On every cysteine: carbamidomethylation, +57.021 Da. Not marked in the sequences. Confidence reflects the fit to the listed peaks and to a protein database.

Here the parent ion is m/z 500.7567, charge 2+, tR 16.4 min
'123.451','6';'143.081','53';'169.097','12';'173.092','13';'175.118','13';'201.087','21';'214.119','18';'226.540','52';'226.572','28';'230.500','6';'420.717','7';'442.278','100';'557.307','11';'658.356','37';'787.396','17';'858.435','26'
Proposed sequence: AAAETDPAVR - very strong, 99%
Monoisotopic mass: 999.4985 Da
Precursor mass error: +0.3 ppm
Matched intensity: 78%
Backbone bonds with an ion: 6 of 9
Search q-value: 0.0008
Residues the ladder does not order: P7-V9
Annotation: 175.118 -> y1, 442.278 -> y4, 557.307 -> y5, 658.356 -> y6, 787.396 -> y7, 858.435 -> y8, 143.081 -> b2, 214.119 -> b3, 420.717 -> y8-H2O++, 169.097 -> internal PA, 173.092 -> internal AE-CO, 201.087 -> internal AE

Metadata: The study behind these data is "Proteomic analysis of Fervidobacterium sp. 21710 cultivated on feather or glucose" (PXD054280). The sample: organism: Fervidobacterium sp; strain: DSM 21710; genome: CP126500. Proteolytic enzyme: trypsin. Instrument: Orbitrap Exploris 480.